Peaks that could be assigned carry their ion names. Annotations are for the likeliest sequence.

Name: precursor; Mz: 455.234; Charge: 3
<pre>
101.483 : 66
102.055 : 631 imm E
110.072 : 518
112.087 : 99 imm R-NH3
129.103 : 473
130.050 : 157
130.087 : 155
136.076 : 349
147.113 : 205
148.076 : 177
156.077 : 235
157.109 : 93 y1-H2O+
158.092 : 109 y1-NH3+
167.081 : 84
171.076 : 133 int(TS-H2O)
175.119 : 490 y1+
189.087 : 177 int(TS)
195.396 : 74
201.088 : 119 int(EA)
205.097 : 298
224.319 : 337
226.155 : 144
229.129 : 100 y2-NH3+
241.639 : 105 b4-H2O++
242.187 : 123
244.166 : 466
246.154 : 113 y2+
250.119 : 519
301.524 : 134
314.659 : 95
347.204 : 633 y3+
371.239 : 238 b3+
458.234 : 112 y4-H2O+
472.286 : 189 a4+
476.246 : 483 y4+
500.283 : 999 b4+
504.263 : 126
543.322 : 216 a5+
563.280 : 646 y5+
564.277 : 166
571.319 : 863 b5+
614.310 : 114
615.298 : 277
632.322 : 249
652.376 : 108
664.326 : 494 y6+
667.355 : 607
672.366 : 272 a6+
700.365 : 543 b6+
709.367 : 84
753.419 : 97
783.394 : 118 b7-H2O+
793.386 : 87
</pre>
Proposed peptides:
1. RLTEAETSETAR, very high, 99%
Modified residues: none
Share of listed intensity explained: 55%
Cleavages seen: 9 of 11
Precursor neutral mass: 1362.680 Da
Stretches of unproven order: R1-T3

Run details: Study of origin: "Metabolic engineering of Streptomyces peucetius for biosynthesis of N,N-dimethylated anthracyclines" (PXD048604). Origin (species): Streptomyces peucetius subsp. caesius. The sample was digested using trypsin. Instrument used: Q Exactive HF. Fragmentation used: HCD.